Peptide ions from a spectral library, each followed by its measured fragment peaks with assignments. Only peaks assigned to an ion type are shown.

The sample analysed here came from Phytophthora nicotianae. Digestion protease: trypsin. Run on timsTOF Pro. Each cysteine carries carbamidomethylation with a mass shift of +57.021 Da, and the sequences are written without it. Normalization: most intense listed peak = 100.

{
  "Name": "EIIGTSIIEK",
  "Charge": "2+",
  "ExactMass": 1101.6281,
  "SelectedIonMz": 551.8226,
  "mz": [973.587, 860.513, 842.505, 747.428, 729.423, 696.405, 690.408, 589.355, 583.314, 496.280, 430.762, 421.755, 258.147, 243.133],
  "relInt": [1, 84, 3, 100, 14, 2, 15, 18, 3, 2, 6, 1, 3, 1],
  "ion": ["y9", "y8", "y8-H2O", "y7", "y7-H2O", "b7-H2O", "y6", "y5", "b6-H2O", "b5-H2O", "y8 2+", "y8-H2O 2+", "y2-H2O", "b2"]
}
Match confidence: very strong

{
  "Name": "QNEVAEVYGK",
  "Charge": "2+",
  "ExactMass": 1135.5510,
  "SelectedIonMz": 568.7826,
  "mz": [1008.507, 894.463, 876.452, 765.417, 671.304, 666.351, 595.314, 560.277, 454.200, 367.200, 354.142],
  "relInt": [12, 24, 3, 35, 6, 100, 14, 15, 5, 3, 5],
  "ion": ["y9", "y8", "y8-H2O", "y7", "b6", "y6", "y5", "precursor-NH3 2+", "b4-NH3", "y3", "b3-H2O"]
}
Match confidence: very strong

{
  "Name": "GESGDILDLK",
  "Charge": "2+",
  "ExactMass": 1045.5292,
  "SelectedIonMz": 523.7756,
  "mz": [860.476, 842.465, 787.360, 773.441, 769.339, 716.424, 601.396, 541.230, 488.314, 430.740, 375.226, 260.203],
  "relInt": [100, 2, 2, 37, 2, 8, 20, 3, 8, 5, 8, 2],
  "ion": ["y8", "y8-H2O", "b8", "y7", "b8-H2O", "y6", "y5", "b6-H2O", "y4", "y8 2+", "y3", "y2"]
}
Match confidence: very strong

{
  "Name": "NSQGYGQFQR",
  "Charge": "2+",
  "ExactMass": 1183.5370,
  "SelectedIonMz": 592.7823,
  "mz": [1070.505, 1052.493, 983.471, 966.445, 855.412, 798.394, 735.307, 635.327, 618.303, 578.311, 527.240, 492.236, 450.248, 387.166, 313.114],
  "relInt": [3, 5, 27, 7, 100, 34, 2, 45, 5, 5, 3, 2, 13, 4, 2],
  "ion": ["y9", "y9-H2O", "y8", "y8-NH3", "y7", "y6", "b7", "y5", "y5-NH3", "y4", "y9-NH3 2+", "y8 2+", "y3", "b4", "b3-NH3"]
}
Match confidence: strong